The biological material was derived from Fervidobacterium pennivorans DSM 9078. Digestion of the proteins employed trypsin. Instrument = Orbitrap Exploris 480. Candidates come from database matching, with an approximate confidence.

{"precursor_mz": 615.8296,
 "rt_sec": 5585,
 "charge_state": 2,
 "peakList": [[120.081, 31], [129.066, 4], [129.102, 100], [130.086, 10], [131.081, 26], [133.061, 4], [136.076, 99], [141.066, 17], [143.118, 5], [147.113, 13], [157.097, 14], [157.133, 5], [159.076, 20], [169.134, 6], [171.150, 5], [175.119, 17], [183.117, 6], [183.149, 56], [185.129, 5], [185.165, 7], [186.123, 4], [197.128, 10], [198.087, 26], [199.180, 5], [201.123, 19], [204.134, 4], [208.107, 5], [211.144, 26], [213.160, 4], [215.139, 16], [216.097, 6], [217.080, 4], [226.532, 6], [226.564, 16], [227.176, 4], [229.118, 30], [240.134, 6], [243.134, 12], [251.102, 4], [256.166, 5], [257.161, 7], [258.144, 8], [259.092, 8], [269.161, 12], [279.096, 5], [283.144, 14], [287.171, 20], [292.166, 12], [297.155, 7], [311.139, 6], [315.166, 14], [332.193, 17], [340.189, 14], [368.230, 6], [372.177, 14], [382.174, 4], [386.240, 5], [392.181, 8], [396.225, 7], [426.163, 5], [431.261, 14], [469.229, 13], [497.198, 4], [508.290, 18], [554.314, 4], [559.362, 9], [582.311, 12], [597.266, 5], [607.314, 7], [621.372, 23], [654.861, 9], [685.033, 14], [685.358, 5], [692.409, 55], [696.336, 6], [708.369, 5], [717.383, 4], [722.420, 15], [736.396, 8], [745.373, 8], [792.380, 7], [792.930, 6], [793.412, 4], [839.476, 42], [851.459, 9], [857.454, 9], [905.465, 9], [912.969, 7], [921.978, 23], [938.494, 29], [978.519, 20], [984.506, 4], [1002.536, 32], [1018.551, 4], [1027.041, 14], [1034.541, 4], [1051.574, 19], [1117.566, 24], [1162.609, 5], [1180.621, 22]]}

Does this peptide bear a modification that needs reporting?
No, none.

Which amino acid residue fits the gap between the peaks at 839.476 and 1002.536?
The gap is 163.060, which matches tyrosine (Y), residue mass 163.063.

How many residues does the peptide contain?
10 residues in total.

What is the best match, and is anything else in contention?
IDYFALSFVR 99%

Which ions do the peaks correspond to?
120.081 = imm(F); 136.076 = imm(Y); 175.119 = y1; 201.123 = a2; 229.118 = b2; 257.161 = y2-NH3; 382.174 = internal YFA; 392.181 = b3; 426.163 = internal DYF; 508.290 = y4; 607.314 = precursor-NH3^2; 621.372 = y5; 692.409 = y6; 839.476 = y7; 1002.536 = y8; 1117.566 = y9

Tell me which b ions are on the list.
b2 and b3.